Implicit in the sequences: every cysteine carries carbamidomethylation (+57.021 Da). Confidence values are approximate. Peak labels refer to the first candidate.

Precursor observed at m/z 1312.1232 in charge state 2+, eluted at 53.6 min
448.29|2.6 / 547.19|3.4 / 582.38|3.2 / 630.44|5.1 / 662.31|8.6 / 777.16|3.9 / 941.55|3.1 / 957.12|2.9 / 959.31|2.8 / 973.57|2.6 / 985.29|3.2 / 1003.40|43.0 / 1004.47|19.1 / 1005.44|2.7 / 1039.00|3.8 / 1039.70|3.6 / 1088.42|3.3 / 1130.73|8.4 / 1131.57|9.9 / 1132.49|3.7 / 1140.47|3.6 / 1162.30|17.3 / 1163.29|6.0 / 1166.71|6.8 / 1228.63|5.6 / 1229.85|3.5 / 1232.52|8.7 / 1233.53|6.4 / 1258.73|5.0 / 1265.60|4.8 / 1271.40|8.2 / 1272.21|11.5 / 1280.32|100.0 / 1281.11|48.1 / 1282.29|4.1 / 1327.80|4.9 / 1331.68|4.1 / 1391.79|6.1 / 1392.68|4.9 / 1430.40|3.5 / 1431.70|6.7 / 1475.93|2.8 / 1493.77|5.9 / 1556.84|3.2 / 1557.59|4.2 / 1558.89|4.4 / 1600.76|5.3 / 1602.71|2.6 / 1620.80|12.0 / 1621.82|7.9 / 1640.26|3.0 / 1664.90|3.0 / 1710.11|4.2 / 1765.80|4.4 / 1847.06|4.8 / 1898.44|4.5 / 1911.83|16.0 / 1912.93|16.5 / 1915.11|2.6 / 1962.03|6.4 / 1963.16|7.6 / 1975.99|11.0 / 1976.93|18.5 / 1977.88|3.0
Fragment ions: 662.31 is y5, 1003.40 is y8 +PED, 1131.57 is y9 +K, 1232.52 is y10 +T, 1331.68 is y11 +V, 1664.90 is y14 +SM[+15.9949]V, 1765.80 is y15 +T, 1975.99 is y17 +PL, 1162.30 is y20(2+) +FVT, 448.29 is b3 +YHF, 547.19 is b4 +V, 1391.79 is b12, 1620.80 is b14 +TK, 1847.06 is b16 +PE, 1962.03 is b17 +D, 630.44 is b5-H2O, 941.55 is b8-H2O, 1004.47 is y8 isotope, 1132.49 is y9 isotope, 1233.53 is y10 isotope, 1392.68 is b12 isotope, 1621.82 is b14 isotope, 1963.16 is b17 isotope
Interpretation: YHFVTPLTSM[+15.9949]VVTKPEDNEDER, probability 99%
Mods: oxidation on M10 | Theoretical neutral mass: 2622.2272 Da | Precursor error: +1.8 ppm | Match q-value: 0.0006 | Organism: Homo sapiens | Neutral mass: 2622.232 Da

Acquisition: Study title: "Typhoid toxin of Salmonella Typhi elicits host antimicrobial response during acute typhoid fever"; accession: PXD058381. The sample analysed here came from Homo sapiens. Experimental condition: material: blood plasma, immunodepleted of 14 abundant proteins. Digestion was done with trypsin. Acquisition: CID on LTQ Orbitrap Elite. Fragment tolerance: 0.5 m/z.